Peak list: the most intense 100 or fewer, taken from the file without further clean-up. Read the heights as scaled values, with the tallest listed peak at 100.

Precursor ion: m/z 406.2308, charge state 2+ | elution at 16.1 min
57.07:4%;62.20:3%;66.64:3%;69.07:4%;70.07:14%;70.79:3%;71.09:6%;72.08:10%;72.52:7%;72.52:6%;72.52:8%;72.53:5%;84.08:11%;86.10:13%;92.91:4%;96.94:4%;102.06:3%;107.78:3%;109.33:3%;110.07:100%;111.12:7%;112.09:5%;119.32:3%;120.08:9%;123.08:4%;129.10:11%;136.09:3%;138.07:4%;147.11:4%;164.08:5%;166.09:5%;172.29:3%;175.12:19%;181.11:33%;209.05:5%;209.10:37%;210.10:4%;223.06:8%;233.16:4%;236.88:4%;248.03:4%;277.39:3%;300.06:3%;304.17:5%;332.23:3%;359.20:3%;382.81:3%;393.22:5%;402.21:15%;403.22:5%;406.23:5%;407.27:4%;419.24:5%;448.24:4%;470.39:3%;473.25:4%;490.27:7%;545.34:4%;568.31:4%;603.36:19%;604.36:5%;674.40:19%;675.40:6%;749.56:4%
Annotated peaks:
y1 +R 175.12
y3 +PF 419.24
y5 +IA 603.36
y6 +A 674.40
b2 +HA 209.10
b4 +IA 393.22
b5 +P 490.27
y3-NH3 402.21
y4-NH3 473.25
b3-H2O 304.17
a2 181.11
parent++ 406.23
immonium P 70.07
immonium L/I 86.10
immonium H 110.07
immonium R-NH3 112.09
immonium F 120.08
b2 M+1 210.10
y3-NH3 M+1 403.22
y5 M+1 604.36
y6 M+1 675.40
Suggested sequence: HAIAPFR (firm, 99%)
Cleavages seen: 5 of 6
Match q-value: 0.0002
Protein match: DUF1499 domain-containing protein (NITMOv2_0587, A0A0K2G7U0)
Position in protein: 25-31
Taxon: Nitrospira moscoviensis
Measured neutral mass: 810.447 Da
Order not shown by the fragments: I3-A4

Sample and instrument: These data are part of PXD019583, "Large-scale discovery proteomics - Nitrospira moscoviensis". This one is from Nitrospira moscoviensis. Sample details: run type: fraction series; strain: M-1; genome: NZ_CP011801.1; material: cells; medium: NOB mineral salts medium with nitrite; setting: membrane bioreactor, steady state; extract: soluble protein fraction, high pH reversed-phase fractionated; fraction: high pH fraction 5. The sample was digested using trypsin. Source instrument: Q Exactive.